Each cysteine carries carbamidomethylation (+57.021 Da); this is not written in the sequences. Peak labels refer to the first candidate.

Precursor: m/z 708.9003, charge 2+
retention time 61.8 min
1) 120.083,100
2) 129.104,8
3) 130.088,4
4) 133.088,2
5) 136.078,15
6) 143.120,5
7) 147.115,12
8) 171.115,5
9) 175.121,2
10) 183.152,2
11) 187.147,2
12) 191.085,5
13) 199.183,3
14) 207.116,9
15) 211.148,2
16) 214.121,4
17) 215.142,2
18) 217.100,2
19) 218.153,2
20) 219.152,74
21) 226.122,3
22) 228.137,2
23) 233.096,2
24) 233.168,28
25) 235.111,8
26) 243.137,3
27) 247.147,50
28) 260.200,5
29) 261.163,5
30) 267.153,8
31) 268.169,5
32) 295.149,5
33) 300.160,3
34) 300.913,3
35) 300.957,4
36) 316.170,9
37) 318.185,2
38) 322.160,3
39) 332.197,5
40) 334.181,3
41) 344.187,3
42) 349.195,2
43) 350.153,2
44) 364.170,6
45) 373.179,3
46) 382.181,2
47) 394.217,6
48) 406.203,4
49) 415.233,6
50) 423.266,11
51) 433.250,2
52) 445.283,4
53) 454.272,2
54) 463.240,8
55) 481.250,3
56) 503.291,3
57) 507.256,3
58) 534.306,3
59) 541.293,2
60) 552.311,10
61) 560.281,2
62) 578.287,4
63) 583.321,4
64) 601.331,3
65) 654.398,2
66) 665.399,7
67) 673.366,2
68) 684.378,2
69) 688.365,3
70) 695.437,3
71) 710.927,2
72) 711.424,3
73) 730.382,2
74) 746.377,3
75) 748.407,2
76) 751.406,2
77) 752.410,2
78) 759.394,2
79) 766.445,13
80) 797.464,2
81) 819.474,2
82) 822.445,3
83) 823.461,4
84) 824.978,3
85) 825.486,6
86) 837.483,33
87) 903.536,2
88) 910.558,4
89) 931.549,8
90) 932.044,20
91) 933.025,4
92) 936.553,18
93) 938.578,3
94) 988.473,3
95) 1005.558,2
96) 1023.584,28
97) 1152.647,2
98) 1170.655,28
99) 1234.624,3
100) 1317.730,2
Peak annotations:
mz,ion
147.115,y1 +K
260.200,y2 +L
423.266,y3 +Y
552.311,y4 +E
665.399,y5 +L
766.445,y6 +T
837.483,y7 +A
936.553,y8 +V
1023.584,y9 +S
1170.655,y10 +F
1317.730,y11 +F
247.147,b2 +VF
394.217,b3 +F
481.250,b4 +S
752.410,b7 +VAT
129.104,y1-H2O
130.088,y1-NH3
819.474,y7-H2O
503.291,y9-H2O 2+
1152.647,y10-H2O
463.240,b4-H2O
219.152,a2
143.120,int VA-CO
171.115,int VA
187.147,int TL-CO
207.116,int FS-CO
215.142,int TL
217.100,int FS-H2O
235.111,int FS
243.137,int LE
267.153,int FF-CO
295.149,int FF
316.170,int FSV-H2O
334.181,int FSV
344.187,int TLE
364.170,int FFS-H2O
382.181,int FFS
406.203,int LEY
507.256,int TLEY
120.083,immonium F
136.078,immonium Y
Possible sequences: {"VFFSVATLEYLK": 0.99}
Modifications: none
Theoretical neutral mass: 1415.7701 Da
Precursor error: +11.3 ppm
Backbone bonds with an ion: 11 of 11
Precursor neutral mass: 1415.786 Da
Order not shown by the fragments: none

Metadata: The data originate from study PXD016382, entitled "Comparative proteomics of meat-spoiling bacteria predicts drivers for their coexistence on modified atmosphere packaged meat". Sample conditions: material: bacterial cells; medium: meat simulation medium; time: exponential growth phase. Enzyme: trypsin. Which instrument and fragmentation? Q Exactive HF-X and HCD.